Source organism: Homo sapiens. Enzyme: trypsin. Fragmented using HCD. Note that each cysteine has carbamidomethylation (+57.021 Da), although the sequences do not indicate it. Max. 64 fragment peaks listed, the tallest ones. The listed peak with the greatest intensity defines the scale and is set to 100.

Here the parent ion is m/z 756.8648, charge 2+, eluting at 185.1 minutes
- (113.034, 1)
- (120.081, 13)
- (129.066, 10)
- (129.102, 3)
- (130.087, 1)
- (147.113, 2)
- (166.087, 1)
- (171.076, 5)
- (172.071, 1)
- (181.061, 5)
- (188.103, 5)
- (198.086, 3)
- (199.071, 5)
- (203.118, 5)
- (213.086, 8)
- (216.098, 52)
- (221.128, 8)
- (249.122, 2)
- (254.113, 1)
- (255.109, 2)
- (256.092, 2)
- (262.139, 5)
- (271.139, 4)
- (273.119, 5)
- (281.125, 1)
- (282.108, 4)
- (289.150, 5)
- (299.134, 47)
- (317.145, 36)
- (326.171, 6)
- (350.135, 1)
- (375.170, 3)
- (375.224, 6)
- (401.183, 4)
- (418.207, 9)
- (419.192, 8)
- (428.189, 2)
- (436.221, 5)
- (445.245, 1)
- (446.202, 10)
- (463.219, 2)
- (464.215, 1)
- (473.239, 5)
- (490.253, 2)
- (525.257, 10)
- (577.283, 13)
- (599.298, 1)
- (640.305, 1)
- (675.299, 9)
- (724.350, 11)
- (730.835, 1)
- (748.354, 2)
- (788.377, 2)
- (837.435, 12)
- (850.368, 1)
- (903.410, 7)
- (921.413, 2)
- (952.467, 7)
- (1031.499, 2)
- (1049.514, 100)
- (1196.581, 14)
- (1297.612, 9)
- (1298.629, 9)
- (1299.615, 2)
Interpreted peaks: 147.113 y1 +K | 262.139 y2 +D | 375.224 y3 +L | 490.253 y4 +D | 577.283 y5 +S | 724.350 y6 +F | 837.435 y7 +L | 952.467 y8 +D | 1049.514 y9 +P | 525.257 y9++ | 1196.581 y10 +F | 216.098 b2 +TN | 317.145 b3 +T | 464.215 b4 +F | 129.102 y1-H2O | 130.087 y1-NH3 | 1031.499 y9-H2O | 198.086 b2-H2O | 199.071 b2-NH3 | 299.134 b3-H2O | 446.202 b4-H2O | 188.103 a2 | 289.150 a3 | 436.221 a4 | 748.354 prec-NH3++ | 213.086 int PD | 221.128 int TF-CO | 249.122 int TF | 326.171 int PDL | 350.135 int FSD | 463.219 int DLFS | 473.239 int FPDL | 675.299 int PDLFSD | 120.081 immonium F
Interpretation: TNTFPDLFSDLDK (99%)
PTMs: none; Chemical formula: C68H101N15O24; Monoisotopic mass: 1511.7144 Da; Explained intensity: 79%; Cleavages seen: 11 of 12; Neutral mass: 1511.715 Da